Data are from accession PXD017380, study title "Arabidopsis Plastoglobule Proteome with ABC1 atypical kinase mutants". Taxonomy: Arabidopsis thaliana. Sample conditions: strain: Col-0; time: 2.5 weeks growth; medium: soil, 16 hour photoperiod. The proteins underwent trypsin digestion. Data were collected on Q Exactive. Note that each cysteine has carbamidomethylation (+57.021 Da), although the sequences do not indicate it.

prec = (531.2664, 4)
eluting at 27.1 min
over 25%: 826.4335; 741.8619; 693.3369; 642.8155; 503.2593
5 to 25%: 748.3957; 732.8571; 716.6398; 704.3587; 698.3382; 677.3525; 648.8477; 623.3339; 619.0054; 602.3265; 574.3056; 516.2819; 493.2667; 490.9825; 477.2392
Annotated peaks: 503.2593 -> y5, 602.3265 -> y6 +V, 826.4335 -> y8 +SH, 642.8155 -> y12^2+, 693.3369 -> y13^2+ +T, 741.8619 -> y14^2+ +P, 732.8571 -> y14-H2O^2+
Proposed sequence: VNEPSIPTSAYHSHVPSSGR
Reliability: probable
Runners-up: -
PTMs: none
Formula: C91H140N28O31
Calculated monoisotopic mass: 2121.0239 Da
Precursor error: +5.9 ppm
Explained intensity: 67%
Bond coverage: 6 of 19
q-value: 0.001
Measured neutral mass: 2121.036 Da
Order not fixed by the main ion series: V1-I6, S9-H12, S13-H14, P16-R20